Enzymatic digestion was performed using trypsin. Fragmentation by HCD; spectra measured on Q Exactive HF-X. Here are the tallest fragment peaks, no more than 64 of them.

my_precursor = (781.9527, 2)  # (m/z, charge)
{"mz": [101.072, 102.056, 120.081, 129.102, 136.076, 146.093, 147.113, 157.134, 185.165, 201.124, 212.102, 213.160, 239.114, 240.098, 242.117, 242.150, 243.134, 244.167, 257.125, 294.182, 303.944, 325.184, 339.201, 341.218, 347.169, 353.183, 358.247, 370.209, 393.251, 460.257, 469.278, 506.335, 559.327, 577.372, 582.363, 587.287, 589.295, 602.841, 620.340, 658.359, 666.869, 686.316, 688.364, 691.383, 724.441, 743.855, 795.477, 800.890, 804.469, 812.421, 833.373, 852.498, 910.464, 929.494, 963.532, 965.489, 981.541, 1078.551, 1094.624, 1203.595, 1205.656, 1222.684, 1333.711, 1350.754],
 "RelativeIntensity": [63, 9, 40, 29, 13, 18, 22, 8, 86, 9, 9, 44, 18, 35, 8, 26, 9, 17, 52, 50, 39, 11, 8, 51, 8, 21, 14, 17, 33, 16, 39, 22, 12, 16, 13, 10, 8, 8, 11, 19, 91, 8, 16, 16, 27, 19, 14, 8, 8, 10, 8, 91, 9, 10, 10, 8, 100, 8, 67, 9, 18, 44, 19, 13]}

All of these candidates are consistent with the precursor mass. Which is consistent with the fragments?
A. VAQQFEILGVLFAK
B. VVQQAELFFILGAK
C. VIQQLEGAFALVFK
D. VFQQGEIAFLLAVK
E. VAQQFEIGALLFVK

Candidate C, VIQQLEGAFALVFK.

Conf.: firm
Ion assignments:
101.072: imm Q
102.056: imm E
120.081: imm F
129.102: y1-H2O
147.113: y1
185.165: a2
213.160: b2
242.150: internal-IQ
243.134: internal-LE
257.125: internal-QQ
294.182: y2
341.218: b3
347.169: internal-GAFA
370.209: internal-IQQ
393.251: y3
469.278: b4
506.335: y4
577.372: y5
582.363: b5
602.841: y11-H2O²⁺
666.869: y12-H2O²⁺
724.441: y6
795.477: y7
852.498: y8
963.532: y9-H2O
981.541: y9
1094.624: y10
1205.656: y11-NH3
1222.684: y11
1333.711: y12-NH3
1350.754: y12